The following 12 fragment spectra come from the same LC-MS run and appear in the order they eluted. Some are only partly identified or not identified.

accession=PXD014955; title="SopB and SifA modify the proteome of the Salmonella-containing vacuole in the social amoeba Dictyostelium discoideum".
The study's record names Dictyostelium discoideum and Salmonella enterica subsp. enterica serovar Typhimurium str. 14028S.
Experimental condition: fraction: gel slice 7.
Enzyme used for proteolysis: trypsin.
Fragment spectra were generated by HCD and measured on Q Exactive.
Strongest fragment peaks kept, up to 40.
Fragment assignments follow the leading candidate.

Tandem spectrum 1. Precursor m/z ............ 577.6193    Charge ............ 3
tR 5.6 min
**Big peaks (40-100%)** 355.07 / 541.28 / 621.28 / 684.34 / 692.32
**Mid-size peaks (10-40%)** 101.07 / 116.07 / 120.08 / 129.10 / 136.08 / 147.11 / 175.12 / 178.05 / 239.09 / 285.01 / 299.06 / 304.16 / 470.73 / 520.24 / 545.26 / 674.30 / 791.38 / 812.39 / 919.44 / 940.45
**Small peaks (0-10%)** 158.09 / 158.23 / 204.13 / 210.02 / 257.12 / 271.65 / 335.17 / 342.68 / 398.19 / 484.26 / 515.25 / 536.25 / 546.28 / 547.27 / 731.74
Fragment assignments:
101.07,imm(Q)
120.08,b2-NH3++
158.09,y1-NH3
175.12,y1
257.12,internal QQ
304.16,y2
342.68,b6++
398.19,b7-NH3++
470.73,b8++
484.26,b4
515.25,y9-H2O++
520.24,y4
541.28,b5
547.27,b10-NH3++
621.28,y5
674.30,y6-H2O
684.34,b6
692.32,y6
791.38,y7
812.39,b7
919.44,y8
940.45,b8
Best hit: RVNNGE(me)QQVATSEER (90%)

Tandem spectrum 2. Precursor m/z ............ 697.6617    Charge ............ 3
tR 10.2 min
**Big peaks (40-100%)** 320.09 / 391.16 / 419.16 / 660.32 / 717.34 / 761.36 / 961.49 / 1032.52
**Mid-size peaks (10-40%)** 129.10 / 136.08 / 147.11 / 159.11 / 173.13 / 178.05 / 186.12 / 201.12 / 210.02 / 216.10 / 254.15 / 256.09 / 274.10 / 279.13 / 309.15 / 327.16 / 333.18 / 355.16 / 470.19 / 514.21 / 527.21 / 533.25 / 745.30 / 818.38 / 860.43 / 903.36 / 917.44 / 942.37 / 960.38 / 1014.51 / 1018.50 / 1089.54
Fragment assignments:
129.10,y1-H2O
147.11,y1
173.13,internal TV-CO
201.12,internal TV
216.10,internal TN
256.09,b3-H2O
274.10,b3
333.18,y3
355.16,b4-H2O
470.19,b5-H2O
514.21,internal PTEGE
660.32,y6
745.30,b7
761.36,y7
860.43,y8
942.37,b9-H2O
960.38,b9
1014.51,y10-H2O
1032.52,y10
Best hit: EGSVDAE(cam)TNVATVTPTEGEK (25%); else EGSVD(cam)AETNVATVTPTEGEK (10%)
The peaks do not settle the modification site.

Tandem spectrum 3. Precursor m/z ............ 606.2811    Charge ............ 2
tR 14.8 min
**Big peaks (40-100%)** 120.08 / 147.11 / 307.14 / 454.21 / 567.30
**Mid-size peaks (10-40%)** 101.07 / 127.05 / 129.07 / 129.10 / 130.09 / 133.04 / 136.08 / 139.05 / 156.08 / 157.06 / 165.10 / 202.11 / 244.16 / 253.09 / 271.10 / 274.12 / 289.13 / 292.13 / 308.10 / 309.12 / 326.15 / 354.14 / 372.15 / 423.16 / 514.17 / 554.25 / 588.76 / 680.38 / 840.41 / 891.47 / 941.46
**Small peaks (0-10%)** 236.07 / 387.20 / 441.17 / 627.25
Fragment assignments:
101.07,imm(Q)
120.08,imm(F)
129.07,a1
129.10,y1-H2O
130.09,y1-NH3
133.04,imm(C(cam))
147.11,y1
157.06,b1
253.09,b2-H2O
271.10,b2
274.12,internal C(cam)I
289.13,y2-H2O
307.14,y2
308.10,internal FC(cam)
354.14,b3-H2O
372.15,b3
387.20,internal C(cam)II
454.21,y3
514.17,b4-H2O
567.30,y4
627.25,b5-H2O
680.38,y5
840.41,y6
941.46,y7
Best hit: (fo)-QNTC(cam)IIFC(cam)K (90%)

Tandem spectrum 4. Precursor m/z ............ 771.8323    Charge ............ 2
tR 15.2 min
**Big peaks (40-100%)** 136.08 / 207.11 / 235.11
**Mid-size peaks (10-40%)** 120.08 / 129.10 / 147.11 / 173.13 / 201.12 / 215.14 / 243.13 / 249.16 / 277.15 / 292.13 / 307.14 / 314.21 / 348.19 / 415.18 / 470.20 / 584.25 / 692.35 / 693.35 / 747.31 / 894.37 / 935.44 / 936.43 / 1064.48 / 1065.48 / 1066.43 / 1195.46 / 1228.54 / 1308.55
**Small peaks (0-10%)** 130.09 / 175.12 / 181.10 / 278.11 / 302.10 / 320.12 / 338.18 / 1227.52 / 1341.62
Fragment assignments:
120.08,imm(F)
129.10,y1-H2O
130.09,y1-NH3
136.08,imm(Y)
147.11,y1
207.11,a2
215.14,internal LE-CO
235.11,b2
243.13,internal LE
249.16,internal YL-CO
277.15,internal YL
278.11,internal YN
292.13,internal D(cam)F-CO
302.10,internal ED(cam)
307.14,y2
320.12,internal D(cam)F
348.19,b3
415.18,internal LED(cam)
470.20,y3
584.25,y4
747.31,y5
894.37,y6
1066.43,y7
1195.46,y8
1308.55,y9
Best hit: AYLED(cam)FYNYC(cam)K (75%)

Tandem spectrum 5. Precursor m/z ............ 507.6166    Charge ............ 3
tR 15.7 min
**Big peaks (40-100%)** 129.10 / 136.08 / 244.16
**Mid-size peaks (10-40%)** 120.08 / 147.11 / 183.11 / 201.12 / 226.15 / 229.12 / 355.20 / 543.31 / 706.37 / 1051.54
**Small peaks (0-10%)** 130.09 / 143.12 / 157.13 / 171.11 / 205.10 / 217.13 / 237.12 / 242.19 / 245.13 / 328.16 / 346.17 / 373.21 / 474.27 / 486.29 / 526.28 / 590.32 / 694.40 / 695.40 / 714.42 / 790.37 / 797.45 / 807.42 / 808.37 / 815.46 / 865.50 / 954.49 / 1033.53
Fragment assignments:
120.08,imm(F)
129.10,y1-H2O
130.09,y1-NH3
136.08,imm(Y)
143.12,internal GL-CO
147.11,y1
171.11,internal GL
201.12,a2
217.13,internal PF-CO
226.15,y2-H2O
229.12,b2
242.19,internal IK
244.16,y2
245.13,internal PF
328.16,internal PFT-H2O
346.17,internal PFT
355.20,y3-H2O
373.21,y3
474.27,internal KPFT
486.29,y4
526.28,y9++
543.31,y5
590.32,y10++
706.37,y6
714.42,b6
797.45,b7-H2O
807.42,y7
815.46,b7
954.49,y8
1033.53,y9-H2O
1051.54,y9
Best hit: LN(deam)IKPFTYGLEPK (98%)

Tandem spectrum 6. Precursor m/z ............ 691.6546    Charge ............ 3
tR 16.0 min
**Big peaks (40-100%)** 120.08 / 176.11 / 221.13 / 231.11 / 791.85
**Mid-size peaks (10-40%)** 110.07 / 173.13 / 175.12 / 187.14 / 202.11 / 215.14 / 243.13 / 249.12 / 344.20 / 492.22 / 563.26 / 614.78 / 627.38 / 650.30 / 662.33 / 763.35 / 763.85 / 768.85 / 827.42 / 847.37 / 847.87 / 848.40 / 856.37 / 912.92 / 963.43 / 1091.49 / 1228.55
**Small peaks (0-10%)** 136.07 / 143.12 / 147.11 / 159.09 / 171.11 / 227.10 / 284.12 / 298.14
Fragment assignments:
110.07,imm(H)
120.08,imm(F)
159.09,imm(W)
175.12,y1
187.14,internal TL-CO
215.14,internal TL
221.13,a2
227.10,internal PE
231.11,b2-H2O
243.13,internal LE
249.12,b2
284.12,internal EGP
298.14,internal PEA
344.20,b3-H2O
563.26,y4
614.78,y9++
650.30,y10++
662.33,y5
763.35,y12++
763.85,y12++ 13C
791.85,y13++
847.37,y14-H2O++
847.87,y14-NH3++
848.40,y6
856.37,y14++
912.92,y15++
963.43,y7
1091.49,y8
1228.55,y9
Best hit: FTLEGPEAHQDWVS(fo)C(cam)IR (90%)

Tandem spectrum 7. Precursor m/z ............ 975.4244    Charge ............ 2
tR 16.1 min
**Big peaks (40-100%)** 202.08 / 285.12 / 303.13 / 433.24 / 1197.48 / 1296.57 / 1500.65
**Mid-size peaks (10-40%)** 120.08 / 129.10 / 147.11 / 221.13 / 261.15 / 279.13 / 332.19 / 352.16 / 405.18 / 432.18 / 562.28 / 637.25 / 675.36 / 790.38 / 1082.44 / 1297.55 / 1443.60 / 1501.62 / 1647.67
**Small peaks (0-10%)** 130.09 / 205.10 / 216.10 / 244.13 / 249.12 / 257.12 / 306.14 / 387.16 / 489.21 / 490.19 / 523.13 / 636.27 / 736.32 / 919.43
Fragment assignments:
120.08,imm(F)
129.10,y1-H2O
130.09,y1-NH3
147.11,y1
202.08,b2
205.10,internal FG
216.10,internal NT
221.13,internal TF-CO
244.13,y2-NH3
249.12,internal TF
261.15,y2
285.12,b3-H2O
303.13,b3
306.14,internal TFG
332.19,y3
352.16,internal FGF
432.18,b4-H2O
433.24,y4
489.21,b5-H2O
490.19,b5-NH3
523.13,internal DM(diox)ED
562.28,y5
636.27,b6-H2O
637.25,b6-NH3
675.36,y6
736.32,b7-NH3
790.38,y7
919.43,y8
1197.48,y10
1296.57,y11
1500.65,y13
Best hit: SNTFGFVDM(diox)EDLETANK (90%)

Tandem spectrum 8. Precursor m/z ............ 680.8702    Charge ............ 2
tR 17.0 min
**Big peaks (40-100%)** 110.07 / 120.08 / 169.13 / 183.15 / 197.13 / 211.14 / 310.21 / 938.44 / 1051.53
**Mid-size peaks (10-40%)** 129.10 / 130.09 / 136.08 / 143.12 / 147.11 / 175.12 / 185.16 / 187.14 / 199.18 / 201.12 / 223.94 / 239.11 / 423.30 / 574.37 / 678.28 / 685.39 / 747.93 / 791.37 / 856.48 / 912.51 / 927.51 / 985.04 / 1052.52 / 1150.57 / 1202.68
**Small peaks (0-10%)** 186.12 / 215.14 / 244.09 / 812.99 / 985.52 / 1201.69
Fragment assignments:
120.08,imm(F)
129.10,y1-H2O
130.09,y1-NH3
147.11,y1
169.13,internal PV-CO
183.15,a2
197.13,internal PV
211.14,b2
310.21,b3
423.30,b4
678.28,y5
791.37,y6
938.44,y7
1051.53,y8
Best hit: LPVIFIC(cam)E(me)NNK (85%)

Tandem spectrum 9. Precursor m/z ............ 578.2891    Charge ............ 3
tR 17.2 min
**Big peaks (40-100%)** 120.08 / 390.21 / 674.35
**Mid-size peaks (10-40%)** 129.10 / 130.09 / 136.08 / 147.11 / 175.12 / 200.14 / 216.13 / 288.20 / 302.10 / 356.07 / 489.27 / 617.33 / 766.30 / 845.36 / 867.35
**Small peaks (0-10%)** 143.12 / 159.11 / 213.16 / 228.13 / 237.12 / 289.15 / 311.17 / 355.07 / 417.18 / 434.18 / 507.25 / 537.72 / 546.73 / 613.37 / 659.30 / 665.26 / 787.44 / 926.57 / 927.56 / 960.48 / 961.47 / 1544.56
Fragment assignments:
175.12,y1
228.13,internal LGG
390.21,y4
417.18,b3
489.27,y5
617.33,y7
659.30,b5
674.35,y8
787.44,y9
845.36,b7
Best hit: (carb)-MLEELADTLGGAVGASR (85%)

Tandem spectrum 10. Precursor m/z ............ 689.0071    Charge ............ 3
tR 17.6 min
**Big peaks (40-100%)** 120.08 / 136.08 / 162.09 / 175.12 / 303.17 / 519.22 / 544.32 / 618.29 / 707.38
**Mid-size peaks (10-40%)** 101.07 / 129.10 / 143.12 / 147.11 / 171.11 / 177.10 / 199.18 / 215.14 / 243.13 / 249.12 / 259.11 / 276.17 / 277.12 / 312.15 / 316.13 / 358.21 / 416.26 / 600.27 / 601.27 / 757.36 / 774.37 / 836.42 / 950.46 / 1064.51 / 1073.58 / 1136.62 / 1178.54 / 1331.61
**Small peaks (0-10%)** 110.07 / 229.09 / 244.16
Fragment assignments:
101.07,imm(Q)
120.08,imm(F)
136.08,imm(Y)
143.12,internal GL-CO
162.09,a1
171.11,internal GL
175.12,y1
229.09,internal NN
249.12,a2
259.11,b2-H2O
277.12,b2
303.17,y2
316.13,b3-H2O
416.26,y3
519.22,b5
544.32,y4
600.27,b6-H2O
601.27,b6-NH3
618.29,b6
707.38,y5
774.37,b8
836.42,y6
950.46,y7
1064.51,y8
1178.54,y9
1331.61,y11-NH3
Best hit: (ac)-FSGANVVGLNNNEYQIQR (85%)

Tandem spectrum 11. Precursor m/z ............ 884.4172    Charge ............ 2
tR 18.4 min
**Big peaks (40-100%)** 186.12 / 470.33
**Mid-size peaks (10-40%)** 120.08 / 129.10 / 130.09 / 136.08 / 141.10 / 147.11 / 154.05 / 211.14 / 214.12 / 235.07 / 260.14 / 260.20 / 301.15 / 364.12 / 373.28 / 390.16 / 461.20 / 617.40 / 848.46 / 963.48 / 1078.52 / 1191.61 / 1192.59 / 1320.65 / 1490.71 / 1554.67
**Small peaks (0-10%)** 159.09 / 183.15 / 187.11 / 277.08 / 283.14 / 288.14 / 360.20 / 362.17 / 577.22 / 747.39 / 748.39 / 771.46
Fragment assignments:
120.08,imm(F)
129.10,y1-H2O
130.09,y1-NH3
147.11,y1
183.15,internal PL-CO
186.12,a2
187.11,internal VS
211.14,internal PL
214.12,b2
235.07,internal SM(ox)
260.20,y2
277.08,internal M(ox)E
283.14,b3-H2O
301.15,b3
364.12,internal SM(ox)E
373.28,y3
470.33,y4
577.22,b5
617.40,y5
848.46,y7
1078.52,y9
1191.61,y10
1320.65,y11
1490.71,y13-CH4SO
Best hit: (cam)-GVSM(ox)ELDDC(cam)AFPLLK (70%)

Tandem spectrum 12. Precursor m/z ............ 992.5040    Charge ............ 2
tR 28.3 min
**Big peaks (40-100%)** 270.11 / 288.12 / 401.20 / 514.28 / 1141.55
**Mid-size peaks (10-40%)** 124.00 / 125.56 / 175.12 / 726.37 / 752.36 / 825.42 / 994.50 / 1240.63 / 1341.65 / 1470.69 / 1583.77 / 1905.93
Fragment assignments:
175.12,y1
270.11,b3-H2O
288.12,b3
401.20,b4
514.28,b5
726.37,b7-H2O
752.36,y6
825.42,b8-H2O
994.50,y8
1141.55,y9
1240.63,y10
Best hit: (fo)-TTGIIETVFEIQNSTFR (90%)